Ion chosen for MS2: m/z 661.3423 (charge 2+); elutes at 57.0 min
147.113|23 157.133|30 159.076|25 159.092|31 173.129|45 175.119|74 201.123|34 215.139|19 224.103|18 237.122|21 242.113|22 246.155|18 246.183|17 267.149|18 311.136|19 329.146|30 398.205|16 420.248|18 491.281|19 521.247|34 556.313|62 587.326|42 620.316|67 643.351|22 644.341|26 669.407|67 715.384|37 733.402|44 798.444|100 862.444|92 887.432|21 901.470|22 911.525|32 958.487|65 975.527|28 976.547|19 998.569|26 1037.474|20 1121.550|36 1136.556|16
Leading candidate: GTTSLEIVQM[+15.9949]AR (prob. 0.99)
PTMs: oxidation on M10
Formula: C54H96N16O20S
Monoisotopic mass: 1320.6708 Da
Precursor mass error: -0.5 ppm
Share of listed intensity explained: 46%
Bond coverage: 8 of 11
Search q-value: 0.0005
Protein's organism: Cupriavidus metallidurans
Measured neutral mass: 1320.670 Da
Explained peaks:
147.113|23(?) 157.133|30(?) 159.076|25(b2) 159.092|31(?) 173.129|45(?) 175.119|74(y1) 201.123|34(?) 215.139|19(?) 224.103|18(?) 237.122|21(?) 242.113|22(b3-H2O) 246.155|18(y2) 246.183|17(?) 267.149|18(?) 311.136|19(?) 329.146|30(b4-H2O) 398.205|16(?) 420.248|18(?) 491.281|19(?) 521.247|34(y4) 556.313|62(?) 587.326|42(?) 620.316|67(y5) 643.351|22(?) 644.341|26(?) 669.407|67(y6-CH4SO) 715.384|37(?) 733.402|44(y6) 798.444|100(y7-CH4SO) 862.444|92(y7) 887.432|21(?) 901.470|22(?) 911.525|32(y8-CH4SO) 958.487|65(?) 975.527|28(y8) 976.547|19(?) 998.569|26(?) 1037.474|20(?) 1121.550|36(?) 1136.556|16(?)

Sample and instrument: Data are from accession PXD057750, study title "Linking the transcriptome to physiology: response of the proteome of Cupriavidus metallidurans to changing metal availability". The origin of the sample is Cupriavidus metallidurans CH34. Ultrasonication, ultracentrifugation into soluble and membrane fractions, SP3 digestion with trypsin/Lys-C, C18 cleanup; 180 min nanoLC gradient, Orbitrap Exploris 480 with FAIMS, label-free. Experimental condition: medium: Tris-buffered mineral salt medium with sodium gluconate. Protein digestion was performed with trypsin. Instrument = Orbitrap Exploris 480; fragmentation = HCD.